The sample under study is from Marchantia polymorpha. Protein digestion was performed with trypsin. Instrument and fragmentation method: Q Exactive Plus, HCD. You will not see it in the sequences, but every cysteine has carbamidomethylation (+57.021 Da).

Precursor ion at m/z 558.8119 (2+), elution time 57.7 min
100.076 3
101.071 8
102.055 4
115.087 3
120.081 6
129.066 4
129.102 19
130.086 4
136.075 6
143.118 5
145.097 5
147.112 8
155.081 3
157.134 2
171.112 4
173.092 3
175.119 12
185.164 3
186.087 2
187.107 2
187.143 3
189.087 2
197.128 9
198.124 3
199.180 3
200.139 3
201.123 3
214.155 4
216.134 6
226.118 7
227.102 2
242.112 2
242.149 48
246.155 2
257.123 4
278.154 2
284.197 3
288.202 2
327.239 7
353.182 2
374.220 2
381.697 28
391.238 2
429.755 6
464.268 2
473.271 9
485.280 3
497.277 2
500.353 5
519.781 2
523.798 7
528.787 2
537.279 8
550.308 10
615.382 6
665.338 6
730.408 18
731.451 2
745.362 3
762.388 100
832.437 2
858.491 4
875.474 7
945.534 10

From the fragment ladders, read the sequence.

The precursor, m/z 558.8119 with charge state 2+, has neutral mass 1115.609 Da.

y series, reading in from the C-terminus, initial value water plus a proton (19.018):
y1 175.119: +156.101 = R
y2 246.155: +71.036 = A
y3 374.220: +128.065 = Q
y4 537.279: +163.059 = Y
y5 665.338: +128.059 = Q
y6 762.388: +97.050 = P
y7 875.474: +113.086 = L/I
Intact peptide (MH+) less the final y ion: 241.14 = a mass that would fit L/I + Q

We read the b series from the N-terminus, starting from a proton (1.007):
b 129.066: +128.059 = a mass that would fit Q, or A + G
b 242.149: +113.083 = L/I

From these steps alone: [128.059]LLPQYQAR. L stands for leucine or isoleucine, which have the same mass.

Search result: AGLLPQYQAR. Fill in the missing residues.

- AG: calculated 128.059, observed 128.059
Its calculated mass is 1115.609 Da, and the precursor gives 1115.609.

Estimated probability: 99%
Peak identities:
101.071 → a2+
129.066 → b2+
136.075 → imm(Y)
143.118 → internal GL-CO
171.112 → internal GL
175.119 → y1+
198.124 → internal PQ-CO
214.155 → a3+
226.118 → internal PQ
242.149 → b3+
246.155 → y2+
284.197 → internal GLL
374.220 → y3+
381.697 → y6++
537.279 → y4+
665.338 → y5+
745.362 → y6-NH3+
762.388 → y6+
875.474 → y7+